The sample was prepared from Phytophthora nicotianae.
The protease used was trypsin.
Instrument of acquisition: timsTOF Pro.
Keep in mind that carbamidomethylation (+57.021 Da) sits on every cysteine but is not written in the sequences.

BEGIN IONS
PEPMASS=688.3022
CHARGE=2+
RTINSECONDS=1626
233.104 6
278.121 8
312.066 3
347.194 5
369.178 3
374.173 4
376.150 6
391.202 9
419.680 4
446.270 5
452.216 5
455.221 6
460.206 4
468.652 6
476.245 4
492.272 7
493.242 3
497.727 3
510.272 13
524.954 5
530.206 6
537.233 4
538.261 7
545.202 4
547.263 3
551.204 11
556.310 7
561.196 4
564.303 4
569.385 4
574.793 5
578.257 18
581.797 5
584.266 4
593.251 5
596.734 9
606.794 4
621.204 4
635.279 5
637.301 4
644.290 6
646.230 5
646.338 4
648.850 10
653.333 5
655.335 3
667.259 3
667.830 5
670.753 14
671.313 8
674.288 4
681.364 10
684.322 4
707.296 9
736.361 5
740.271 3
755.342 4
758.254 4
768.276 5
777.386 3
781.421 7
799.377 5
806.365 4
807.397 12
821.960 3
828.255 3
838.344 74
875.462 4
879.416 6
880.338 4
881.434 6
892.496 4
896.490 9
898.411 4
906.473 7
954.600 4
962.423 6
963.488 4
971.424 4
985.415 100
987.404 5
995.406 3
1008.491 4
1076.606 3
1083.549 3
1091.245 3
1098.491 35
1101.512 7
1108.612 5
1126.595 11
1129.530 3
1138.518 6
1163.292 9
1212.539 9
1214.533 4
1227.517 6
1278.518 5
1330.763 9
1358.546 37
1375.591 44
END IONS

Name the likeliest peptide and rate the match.
YNIFMECAEAK (confidence 99%)

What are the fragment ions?
y3: 347.194
b3-NH3: 374.173
b3: 391.202
y7²⁺: 419.680
a4: 510.272
b4: 538.261
y5: 578.257
y6: 707.296
y7: 838.344
y8: 985.415
y9: 1098.491
y10: 1212.539